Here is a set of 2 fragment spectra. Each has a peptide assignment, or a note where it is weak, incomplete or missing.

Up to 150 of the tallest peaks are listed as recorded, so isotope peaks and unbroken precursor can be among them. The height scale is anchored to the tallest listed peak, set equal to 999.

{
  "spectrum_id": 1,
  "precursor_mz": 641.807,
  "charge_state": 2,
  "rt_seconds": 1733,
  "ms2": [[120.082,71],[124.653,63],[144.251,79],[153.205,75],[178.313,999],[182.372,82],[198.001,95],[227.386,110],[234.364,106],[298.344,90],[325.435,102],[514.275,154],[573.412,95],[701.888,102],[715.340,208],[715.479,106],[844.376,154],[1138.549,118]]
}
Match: (pyro)-QVDLESNPQNR (highly likely, 90%)
Calculated monoisotopic mass: 1281.5949 Da
Organism: Homo sapiens
Fragment assignments: y6 (715.340); y4 (514.275); y7 (844.376)

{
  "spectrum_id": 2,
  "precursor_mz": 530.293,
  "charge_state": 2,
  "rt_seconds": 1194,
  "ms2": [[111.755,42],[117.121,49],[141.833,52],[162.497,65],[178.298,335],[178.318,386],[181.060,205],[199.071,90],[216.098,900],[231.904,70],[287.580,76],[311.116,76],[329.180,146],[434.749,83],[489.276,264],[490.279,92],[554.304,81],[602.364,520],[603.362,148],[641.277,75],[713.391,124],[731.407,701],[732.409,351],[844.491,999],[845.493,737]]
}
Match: QSLIEDARK (about even, 60%) / SQLDINNKK (less likely, 5%) / other (less likely, 35%)
More than one peptide fits the precursor and some of the fragments.
Fragment assignments, taking the likeliest candidate: y7 (844.491); b2 (216.098); y7 iso1 (845.493); y6 (731.407); y6 iso1 (732.409); y4 (489.276); b3 (329.180); y6-H2O (713.391); y4 iso1 (490.279); b2-NH3 (199.071)

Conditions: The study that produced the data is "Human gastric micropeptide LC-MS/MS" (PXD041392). Species sampled: Homo sapiens. enzyme=trypsin. The instrument was Orbitrap Fusion Lumos, and the fragmentation method was HCD.